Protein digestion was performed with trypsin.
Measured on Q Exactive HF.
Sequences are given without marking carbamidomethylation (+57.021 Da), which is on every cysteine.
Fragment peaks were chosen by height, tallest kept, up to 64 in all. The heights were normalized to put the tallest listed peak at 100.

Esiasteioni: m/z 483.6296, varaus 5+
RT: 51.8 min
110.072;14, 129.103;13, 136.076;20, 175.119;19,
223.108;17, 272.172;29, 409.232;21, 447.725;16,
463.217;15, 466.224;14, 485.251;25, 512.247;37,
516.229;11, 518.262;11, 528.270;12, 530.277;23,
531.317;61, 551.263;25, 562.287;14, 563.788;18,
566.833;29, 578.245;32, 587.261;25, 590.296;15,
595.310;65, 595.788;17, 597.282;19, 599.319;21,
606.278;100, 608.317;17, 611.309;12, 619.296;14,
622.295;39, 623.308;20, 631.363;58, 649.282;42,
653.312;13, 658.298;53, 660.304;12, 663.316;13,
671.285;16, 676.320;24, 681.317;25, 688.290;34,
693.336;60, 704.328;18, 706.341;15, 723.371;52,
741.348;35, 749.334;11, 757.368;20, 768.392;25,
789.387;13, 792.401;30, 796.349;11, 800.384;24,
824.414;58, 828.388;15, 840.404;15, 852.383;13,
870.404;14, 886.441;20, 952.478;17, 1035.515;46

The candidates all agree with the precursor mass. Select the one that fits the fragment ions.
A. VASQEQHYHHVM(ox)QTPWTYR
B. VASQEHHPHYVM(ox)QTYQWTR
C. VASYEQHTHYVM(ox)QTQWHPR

Option C. For the b and y ions, the match counts are 3 for A, 3 for B and 9 for C.

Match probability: 0.99
Peak assignments: immonium H 110.072, immonium Y 136.076, y1 175.119, y2 272.172, y3 409.232, y4 595.310, y14+++ 622.295, b6-H2O 660.304, y5-NH3 706.341, y5 723.371, y11-NH3++ 741.348, y12++ 800.384, y6 824.414, y7 952.478, y8-CH4SO 1035.515